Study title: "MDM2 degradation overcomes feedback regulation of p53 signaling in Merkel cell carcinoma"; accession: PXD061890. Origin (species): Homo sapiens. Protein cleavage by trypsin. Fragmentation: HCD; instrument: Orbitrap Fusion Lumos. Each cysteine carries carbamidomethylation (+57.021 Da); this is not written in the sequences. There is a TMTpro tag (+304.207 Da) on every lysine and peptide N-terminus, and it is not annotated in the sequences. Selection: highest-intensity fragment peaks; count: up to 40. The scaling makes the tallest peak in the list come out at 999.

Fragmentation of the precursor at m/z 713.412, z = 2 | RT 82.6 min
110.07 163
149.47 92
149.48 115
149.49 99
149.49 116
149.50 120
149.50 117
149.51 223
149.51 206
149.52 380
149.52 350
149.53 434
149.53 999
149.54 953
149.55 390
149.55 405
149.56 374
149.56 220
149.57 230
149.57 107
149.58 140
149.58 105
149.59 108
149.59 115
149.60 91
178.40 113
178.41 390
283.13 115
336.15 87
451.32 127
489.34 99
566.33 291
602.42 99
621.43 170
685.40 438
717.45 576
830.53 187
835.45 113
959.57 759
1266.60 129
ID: LALDIEIATY - tentative; or LALDLEIATY - tentative
These differ only by I and L, which have the same mass.
Observed mass: 1424.809 Da
Fragment matches (best match):
110.07 163 n/a
149.47 92 n/a
149.48 115 n/a
149.49 99 n/a
149.49 116 n/a
149.50 120 n/a
149.50 117 n/a
149.51 223 n/a
149.51 206 n/a
149.52 380 n/a
149.52 350 n/a
149.53 434 n/a
149.53 999 n/a
149.54 953 n/a
149.55 390 n/a
149.55 405 n/a
149.56 374 n/a
149.56 220 n/a
149.57 230 n/a
149.57 107 n/a
149.58 140 n/a
149.58 105 n/a
149.59 108 n/a
149.59 115 n/a
149.60 91 n/a
178.40 113 n/a
178.41 390 n/a
283.13 115 y2
336.15 87 y3-H2O
451.32 127 n/a
489.34 99 b2
566.33 291 n/a
602.42 99 b3
621.43 170 n/a
685.40 438 n/a
717.45 576 b4
830.53 187 b5
835.45 113 n/a
959.57 759 b6
1266.60 129 n/a